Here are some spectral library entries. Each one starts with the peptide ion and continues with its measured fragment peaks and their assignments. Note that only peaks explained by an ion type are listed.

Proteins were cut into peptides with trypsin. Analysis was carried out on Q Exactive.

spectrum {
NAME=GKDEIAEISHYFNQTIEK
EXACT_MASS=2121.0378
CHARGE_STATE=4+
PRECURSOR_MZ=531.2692
(101.071 : 0.07) = imm Q
(102.056 : 0.28) = imm E
(110.072 : 0.33) = imm H
(120.081 : 0.37) = imm F
(129.103 : 1.00) = y_1-18
(130.087 : 0.42) = y_1-17
(136.076 : 0.13) = imm Y
(147.113 : 0.39) = y_1
(173.092 : 0.09) = AE-28 internal
(173.129 : 0.03) = IS-28 internal
(186.124 : 0.19) = b_2
(187.144 : 0.12) = TI-28 internal
(197.104 : 0.05) = SH-28 internal
(197.129 : 0.05) = TI-18 internal
(201.088 : 0.10) = AE internal
(201.124 : 0.03) = IS internal
(215.140 : 0.18) = TI internal
(217.082 : 0.06) = DE-28 internal
(225.100 : 0.14) = SH internal
(243.134 : 0.07) = EI internal
(244.130 : 0.03) = KD internal
(245.077 : 0.09) = DE internal
(258.146 : 0.37) = y_2-18
(276.156 : 0.13) = y_2
(283.141 : 0.08) = b_3-18
(301.154 : 0.04) = b_3
(372.188 : 0.03) = b_7(2+)
(388.162 : 0.07) = SHY internal
(389.240 : 0.08) = y_3
(412.183 : 0.08) = b_4-18
(430.196 : 0.16) = b_4
(490.286 : 0.06) = y_4
(515.286 : 0.03) = a_5
(543.277 : 0.11) = b_5
}
Match probability: 0.99

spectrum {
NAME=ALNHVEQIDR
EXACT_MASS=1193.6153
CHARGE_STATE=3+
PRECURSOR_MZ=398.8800
(101.071 : 0.05) = imm Q
(102.056 : 0.22) = imm E
(110.072 : 1.00) = imm H
(157.134 : 0.42) = a_2
(158.093 : 0.14) = y_1-17
(175.120 : 0.60) = y_1
(185.129 : 0.04) = b_2
(273.119 : 0.04) = y_2-17
(290.148 : 0.16) = y_2
(351.177 : 0.05) = NHV internal
(365.195 : 0.10) = LNH internal
(380.208 : 0.24) = y_6(2+)
(403.230 : 0.19) = y_3
(448.734 : 0.06) = y_7(2+)
(497.240 : 0.05) = y_8-17(2+)
(514.262 : 0.10) = y_4-17
(531.288 : 0.15) = y_4
(660.333 : 0.48) = y_5
(742.374 : 0.07) = y_6-17
(759.404 : 0.37) = y_6
}
Match probability: 0.99